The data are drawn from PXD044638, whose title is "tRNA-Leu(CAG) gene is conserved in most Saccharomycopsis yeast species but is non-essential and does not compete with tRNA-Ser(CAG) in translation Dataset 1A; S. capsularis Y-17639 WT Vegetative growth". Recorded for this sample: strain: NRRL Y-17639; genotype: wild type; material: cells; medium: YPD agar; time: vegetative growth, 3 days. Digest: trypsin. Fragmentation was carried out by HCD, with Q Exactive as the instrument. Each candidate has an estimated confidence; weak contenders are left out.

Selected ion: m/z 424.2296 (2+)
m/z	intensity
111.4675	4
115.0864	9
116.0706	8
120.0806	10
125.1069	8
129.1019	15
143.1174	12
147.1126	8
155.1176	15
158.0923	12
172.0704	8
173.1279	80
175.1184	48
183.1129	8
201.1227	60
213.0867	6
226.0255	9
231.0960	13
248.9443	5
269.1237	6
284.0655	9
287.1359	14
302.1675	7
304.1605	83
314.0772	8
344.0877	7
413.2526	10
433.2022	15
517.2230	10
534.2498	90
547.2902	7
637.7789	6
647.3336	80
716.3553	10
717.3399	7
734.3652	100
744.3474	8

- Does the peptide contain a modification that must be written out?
  No, there is none to report.

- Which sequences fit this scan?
  LSITEER (firm, 99%)

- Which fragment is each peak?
  158.0923 y1-NH3 | 173.1279 a2 | 175.1184 y1 | 183.1129 b2-H2O | 201.1227 b2 | 213.0867 int. TE-H2O | 231.0960 int. TE | 287.1359 y2-NH3 | 302.1675 int. SIT | 304.1605 y2 | 433.2022 y3 | 517.2230 y4-NH3 | 534.2498 y4 | 647.3336 y5 | 716.3553 y6-H2O | 717.3399 y6-NH3 | 734.3652 y6

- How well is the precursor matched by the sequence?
  m/z (calc) = 424.2296; error = -0.1 ppm.